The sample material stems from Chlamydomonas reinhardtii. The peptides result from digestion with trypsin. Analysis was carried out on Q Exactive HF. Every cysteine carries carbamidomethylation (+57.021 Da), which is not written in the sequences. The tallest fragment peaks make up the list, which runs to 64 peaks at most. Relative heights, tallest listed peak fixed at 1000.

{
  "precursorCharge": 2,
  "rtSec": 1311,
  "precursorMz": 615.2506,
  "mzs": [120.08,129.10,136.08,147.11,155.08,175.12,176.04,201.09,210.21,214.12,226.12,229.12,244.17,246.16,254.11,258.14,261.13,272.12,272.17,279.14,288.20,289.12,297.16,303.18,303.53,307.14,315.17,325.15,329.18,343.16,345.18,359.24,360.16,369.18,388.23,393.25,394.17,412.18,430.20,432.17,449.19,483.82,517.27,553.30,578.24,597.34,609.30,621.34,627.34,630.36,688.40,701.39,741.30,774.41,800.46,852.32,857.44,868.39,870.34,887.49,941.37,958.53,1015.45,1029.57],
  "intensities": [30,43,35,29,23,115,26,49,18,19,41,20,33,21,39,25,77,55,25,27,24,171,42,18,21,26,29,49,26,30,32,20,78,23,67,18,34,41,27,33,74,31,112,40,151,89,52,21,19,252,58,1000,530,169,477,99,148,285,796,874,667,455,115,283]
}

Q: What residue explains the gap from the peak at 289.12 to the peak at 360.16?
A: The match is alanine (A): gap 71.04, residue mass 71.04.

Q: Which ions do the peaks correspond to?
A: 175.12 -> y1 +R, 449.19 -> y3 +NC, 578.24 -> y4 +E, 741.30 -> y5 +Y, 870.34 -> y6 +E, 941.37 -> y7 +A, 176.04 -> b1 +[Formyl]-M[Oxidation], 289.12 -> b2 +L, 360.16 -> b3 +A, 852.32 -> y6-H2O, 261.13 -> a2, 136.08 -> Imm-Y

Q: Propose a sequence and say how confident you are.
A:
1. [Formyl]-M[Oxidation]LAEYENCR	fairly confident, 85%
2. something unlisted	doubtful, 15%

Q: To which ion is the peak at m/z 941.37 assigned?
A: Identity of m/z 941.37: y7 - the last 7 residues (AEYENCR), charge 1+.

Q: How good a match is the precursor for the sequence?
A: A theoretical m/z of 615.2499 puts the error at +1.1 ppm.

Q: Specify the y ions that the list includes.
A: y1, y3, y4, y5, y6 and y7.